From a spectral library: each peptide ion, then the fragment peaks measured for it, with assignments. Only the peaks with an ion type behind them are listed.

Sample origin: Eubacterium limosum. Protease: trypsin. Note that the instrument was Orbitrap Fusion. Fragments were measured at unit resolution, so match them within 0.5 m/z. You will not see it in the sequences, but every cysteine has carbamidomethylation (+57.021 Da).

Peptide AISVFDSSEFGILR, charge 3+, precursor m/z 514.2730
m/z = 185.2, int = 38, id = b2
m/z = 288.3, int = 17, id = y2
m/z = 303.2, int = 41, id = y5 2+
m/z = 401.2, int = 25, id = y3
m/z = 458.2, int = 100, id = y4
m/z = 459.8, int = 39, id = b9-H2O 2+
m/z = 468.7, int = 23, id = b9 2+
m/z = 503.2, int = 52, id = y9-H2O 2+
m/z = 542.3, int = 29, id = b10 2+
m/z = 605.3, int = 46, id = y5
m/z = 606.4, int = 13, id = y5 M+1
m/z = 678.9, int = 93, id = y12 2+
m/z = 683.8, int = 29, id = b13 2+
m/z = 734.5, int = 16, id = y6
m/z = 908.5, int = 16, id = y8
m/z = 936.4, int = 26, id = b9
Reliability: 0.99